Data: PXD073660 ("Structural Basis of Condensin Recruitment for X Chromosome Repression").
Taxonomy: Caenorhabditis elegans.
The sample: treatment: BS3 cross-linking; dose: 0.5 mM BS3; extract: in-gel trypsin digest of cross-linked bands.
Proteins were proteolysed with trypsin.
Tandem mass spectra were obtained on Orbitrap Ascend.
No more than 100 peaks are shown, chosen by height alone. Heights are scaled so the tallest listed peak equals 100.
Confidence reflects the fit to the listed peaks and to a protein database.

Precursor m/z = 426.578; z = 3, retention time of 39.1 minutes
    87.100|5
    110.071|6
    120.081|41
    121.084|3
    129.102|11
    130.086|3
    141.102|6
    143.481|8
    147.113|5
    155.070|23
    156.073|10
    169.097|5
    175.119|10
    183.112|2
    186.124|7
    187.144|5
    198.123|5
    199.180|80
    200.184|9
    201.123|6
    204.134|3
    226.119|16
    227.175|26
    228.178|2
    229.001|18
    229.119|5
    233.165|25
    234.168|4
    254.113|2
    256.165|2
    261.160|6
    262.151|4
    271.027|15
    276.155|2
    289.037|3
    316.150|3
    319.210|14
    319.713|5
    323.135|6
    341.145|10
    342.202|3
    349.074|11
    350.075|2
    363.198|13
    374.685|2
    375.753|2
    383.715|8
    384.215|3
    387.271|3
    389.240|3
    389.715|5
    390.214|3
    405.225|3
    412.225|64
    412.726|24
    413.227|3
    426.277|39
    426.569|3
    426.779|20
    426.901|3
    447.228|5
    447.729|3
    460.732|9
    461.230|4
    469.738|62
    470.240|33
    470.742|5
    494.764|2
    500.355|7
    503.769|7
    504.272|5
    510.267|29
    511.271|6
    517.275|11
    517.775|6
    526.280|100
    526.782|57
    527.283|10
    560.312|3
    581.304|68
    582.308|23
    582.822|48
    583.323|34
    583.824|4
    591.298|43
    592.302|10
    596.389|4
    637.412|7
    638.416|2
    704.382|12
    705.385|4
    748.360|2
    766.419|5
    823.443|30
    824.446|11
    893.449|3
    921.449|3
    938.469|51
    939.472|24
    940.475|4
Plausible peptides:
  ILIDGK[Carbamidomethyl]AFTSR [90%]
Elemental formula: C57H96N16O17
From protein: Mitotic chromosome and X-chromosome-associated protein mix-1 (mix-1, Q09591)
Taxon: Caenorhabditis elegans
Peak annotations: 175.119 y1 +R | 262.151 y2 +S | 363.198 y3 +T | 510.267 y4 +F | 581.304 y5 +A | 766.419 y6 +K[Carbamidomethyl] | 383.715 y6++ | 823.443 y7 +G | 412.225 y7++ | 938.469 y8 +D | 469.738 y8++ | 526.280 y9++ +I | 582.822 y10++ +L | 227.175 b2 +IL | 921.449 y8-NH3 | 460.732 y8-H2O++ | 517.275 y9-H2O++ | 199.180 a2 | 201.123 internal-ID-CO | 229.119 internal-ID | 342.202 internal-LID | 120.081 immonium F | 121.084 immonium F isotope | 200.184 a2 isotope | 228.178 b2 isotope | 384.215 y6++ isotope | 412.726 y7++ isotope | 413.227 y7++ 2nd isotope | 461.230 y8-H2O++ isotope | 470.240 y8++ isotope | 470.742 y8++ 2nd isotope | 511.271 y4 isotope | 517.775 y9-H2O++ isotope | 526.782 y9++ isotope | 527.283 y9++ 2nd isotope | 582.308 y5 isotope | 583.323 y10++ isotope | 583.824 y10++ 2nd isotope | 824.446 y7 isotope | 939.472 y8 isotope | 940.475 y8 2nd isotope